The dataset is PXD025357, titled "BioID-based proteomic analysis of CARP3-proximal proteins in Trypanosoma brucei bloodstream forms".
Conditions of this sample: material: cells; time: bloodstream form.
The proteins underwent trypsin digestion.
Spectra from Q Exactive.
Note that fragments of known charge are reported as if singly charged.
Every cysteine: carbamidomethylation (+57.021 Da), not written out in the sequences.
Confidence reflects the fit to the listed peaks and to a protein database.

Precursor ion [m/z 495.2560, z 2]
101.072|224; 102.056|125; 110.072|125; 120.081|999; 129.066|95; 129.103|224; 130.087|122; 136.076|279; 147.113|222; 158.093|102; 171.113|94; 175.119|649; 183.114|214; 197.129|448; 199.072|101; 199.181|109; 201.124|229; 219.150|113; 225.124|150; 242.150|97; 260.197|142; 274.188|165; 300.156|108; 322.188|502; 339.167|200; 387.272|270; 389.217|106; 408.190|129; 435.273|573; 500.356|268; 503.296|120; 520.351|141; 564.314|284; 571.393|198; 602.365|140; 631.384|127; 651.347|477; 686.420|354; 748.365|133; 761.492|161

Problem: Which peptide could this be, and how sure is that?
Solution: [Gln->pyro-Glu]-QLNSELFR
How sure: near certain

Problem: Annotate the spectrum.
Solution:
120.081 imm(F)
175.119 y1
435.273 y3
322.188 y2
651.347 y5
197.129 a2
564.314 y4
101.072 imm(Q)
339.167 b3
225.124 b2
748.365 y6-NH3
408.190 b4-H2O
102.056 imm(E)
158.093 y1-NH3